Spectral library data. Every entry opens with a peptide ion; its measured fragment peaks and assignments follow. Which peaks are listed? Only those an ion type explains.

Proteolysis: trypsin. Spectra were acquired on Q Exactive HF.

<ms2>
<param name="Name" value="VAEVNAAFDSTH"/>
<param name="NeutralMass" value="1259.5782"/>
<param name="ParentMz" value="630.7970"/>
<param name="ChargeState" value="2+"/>
<mz>120.081 143.118 156.077 158.093 171.113 173.092 186.087 186.124 201.087 201.123 211.107 214.120 229.118 239.114 257.124 272.162 285.157 300.155 334.140 344.156 459.184 606.249 677.286 748.322 862.360 961.433</mz>
<intensity>32 63 93 10 100 12 13 10 26 24 6 13 7 16 36 7 13 50 7 28 25 22 25 17 17 8</intensity>
<ion>"imm F" "a2" "y1" "internal NA-CO" "b2" "internal AE-CO" "internal NA" "internal VN-CO" "internal AE" "internal EV-CO" "internal EV-H2O" "internal VN" "internal EV" "y2-H2O" "y2" "a3" "internal VNA" "b3" "internal AFD" "y3" "y4" "y5" "y6" "y7" "y8" "y9"</ion>
</ms2>
Certainty: secure, 99%

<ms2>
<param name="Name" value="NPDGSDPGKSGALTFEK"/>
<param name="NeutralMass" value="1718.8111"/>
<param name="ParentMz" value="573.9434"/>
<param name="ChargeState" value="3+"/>
<mz>120.081 127.087 129.103 130.087 145.061 147.113 155.082 173.056 184.108 185.092 186.124 195.076 212.102 213.087 216.099 221.129 249.124 258.145 270.109 276.156 277.119 283.176 310.103 370.209 423.225 454.157 472.170 524.273 558.804 567.812 637.355 708.393 765.412 834.440 852.447 1134.614</mz>
<intensity>37 6 100 22 7 28 12 6 8 11 23 24 10 14 8 10 8 22 6 12 5 31 9 10 24 9 24 24 5 27 11 5 20 6 45 5</intensity>
<ion>"imm F" "internal PG-CO" "y1-H2O" "y1-NH3" "internal GS" "y1" "internal PG" "internal DG" "a2" "internal PD-CO" "internal GK" "b2-NH3" "b2" "internal PD" "internal SGA" "internal TF-CO" "internal TF" "y2-H2O" "internal PDG" "y2" "internal FE" "internal PGK" "b3-NH3" "internal PGKS" "y3" "b5-NH3" "internal PDGSD" "y4" "y11-H2O^2" "y11^2" "y5" "y6" "y7" "y8-H2O" "y8" "y11"</ion>
</ms2>
Certainty: secure, 99%